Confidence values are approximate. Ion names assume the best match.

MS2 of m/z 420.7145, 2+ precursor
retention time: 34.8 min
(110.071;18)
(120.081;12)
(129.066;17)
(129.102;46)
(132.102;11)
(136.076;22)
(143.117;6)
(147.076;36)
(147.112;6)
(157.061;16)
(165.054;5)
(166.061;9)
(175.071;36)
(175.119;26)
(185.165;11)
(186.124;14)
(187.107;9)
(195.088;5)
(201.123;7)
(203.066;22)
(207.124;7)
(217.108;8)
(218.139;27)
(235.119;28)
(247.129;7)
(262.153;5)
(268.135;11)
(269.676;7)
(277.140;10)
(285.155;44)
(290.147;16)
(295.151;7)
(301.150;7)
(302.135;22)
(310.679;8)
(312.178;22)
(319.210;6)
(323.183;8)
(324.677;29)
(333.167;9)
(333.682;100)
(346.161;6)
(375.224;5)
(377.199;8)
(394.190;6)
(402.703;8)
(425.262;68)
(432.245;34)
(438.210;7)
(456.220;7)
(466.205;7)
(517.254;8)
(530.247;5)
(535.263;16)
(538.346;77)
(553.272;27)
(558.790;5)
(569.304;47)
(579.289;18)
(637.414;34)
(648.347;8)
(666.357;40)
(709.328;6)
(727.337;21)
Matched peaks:
y1	132.102
y2	247.129
y3	375.224
y4	432.245
y5	569.304
y5^2+	285.155
y6	666.357
y6^2+	333.682
y7^2+	377.199
b2	175.071
b5	466.205
b7	709.328
y6-H2O	648.347
y6-H2O^2+	324.677
b2-H2O	157.061
b7-H2O^2+	346.161
a2	147.076
a5	438.210
internal GKD	301.150
internal HGK	323.183
internal PHGKD	535.263
imm. H	110.071
Plausible peptides:
1) SSPHGKDL (0.99)
Modifications: none; Theoretical neutral mass: 839.4137 Da; Error: +0.9 ppm; Intensity explained: 42%; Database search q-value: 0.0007; Species: Homo sapiens; Precursor neutral mass: 839.414 Da

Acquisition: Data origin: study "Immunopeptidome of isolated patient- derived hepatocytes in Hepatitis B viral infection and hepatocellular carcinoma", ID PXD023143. Sample from Homo sapiens. Sample conditions: extract: HLA-I bound peptides (immunoprecipitation). Protease digestion: not performed. Precursors were fragmented using HCD; instrument: Orbitrap Fusion Lumos.